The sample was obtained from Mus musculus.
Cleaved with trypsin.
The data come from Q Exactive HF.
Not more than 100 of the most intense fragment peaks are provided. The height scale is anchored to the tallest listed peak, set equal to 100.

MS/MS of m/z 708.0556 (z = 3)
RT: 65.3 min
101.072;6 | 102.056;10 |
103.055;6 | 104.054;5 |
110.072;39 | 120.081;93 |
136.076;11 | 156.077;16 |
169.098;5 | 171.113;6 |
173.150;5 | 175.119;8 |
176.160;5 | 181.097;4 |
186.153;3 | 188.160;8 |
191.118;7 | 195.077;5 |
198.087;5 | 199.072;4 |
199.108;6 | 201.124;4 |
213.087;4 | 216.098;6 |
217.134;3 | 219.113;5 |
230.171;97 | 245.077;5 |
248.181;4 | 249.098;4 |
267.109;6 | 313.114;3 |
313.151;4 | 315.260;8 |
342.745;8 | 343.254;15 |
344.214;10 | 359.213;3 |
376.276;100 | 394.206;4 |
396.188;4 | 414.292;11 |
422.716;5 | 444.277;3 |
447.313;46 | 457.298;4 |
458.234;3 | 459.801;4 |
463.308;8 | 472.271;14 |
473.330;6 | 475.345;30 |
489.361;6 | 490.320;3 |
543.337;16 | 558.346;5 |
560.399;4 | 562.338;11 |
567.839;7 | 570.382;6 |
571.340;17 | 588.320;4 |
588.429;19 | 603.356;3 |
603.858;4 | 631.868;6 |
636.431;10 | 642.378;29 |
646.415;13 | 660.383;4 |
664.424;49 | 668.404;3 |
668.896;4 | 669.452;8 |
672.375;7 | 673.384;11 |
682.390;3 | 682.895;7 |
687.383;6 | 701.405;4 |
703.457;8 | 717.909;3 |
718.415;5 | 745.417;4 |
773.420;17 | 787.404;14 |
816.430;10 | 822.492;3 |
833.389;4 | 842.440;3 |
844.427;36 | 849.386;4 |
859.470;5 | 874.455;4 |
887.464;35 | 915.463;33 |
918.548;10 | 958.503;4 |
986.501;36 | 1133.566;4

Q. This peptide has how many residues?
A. Residues: 17.

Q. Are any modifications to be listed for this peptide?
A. Yes, report a TMT 6/10/11-plex tag on the N-terminus, deamidation on N5 and a TMT 6/10/11-plex tag on K17.

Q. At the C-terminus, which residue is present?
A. Lysine, written K.

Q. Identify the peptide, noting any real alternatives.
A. (+229.16)-IAEEN(+0.98)GAAFAGGTDLVK(+229.16)
ID confidence: 0.99
Other contenders: none close

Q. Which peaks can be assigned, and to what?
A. immonium E 102.056, immonium F 120.081, internal GGT-H2O 198.087, internal GGT 216.098, cleaved tag 230.171, a1+ 315.260, b1+ 343.254, y1+ 376.276, b2+ 414.292, y2+ 475.345, b3+ 543.337, y3+ 588.429, b4+ 672.375, y4+ 703.457, b5+ 787.404, a6+ 816.430, b6+ 844.427, a7+ 887.464, b7+ 915.463, y7+ 918.548, a8+ 958.503, b8+ 986.501, b9+ 1133.566

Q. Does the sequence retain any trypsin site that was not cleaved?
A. No missed cleavages.

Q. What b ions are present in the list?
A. b1, b2, b3, b4, b5, b6, b7, b8 and b9.

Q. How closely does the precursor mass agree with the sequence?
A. The theoretical value, m/z 708.0526, yields a relative error of +4.2 ppm.

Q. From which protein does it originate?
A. Large ribosomal subunit protein uL1m (Mrpl1, Q99N96), residues 174 to 190.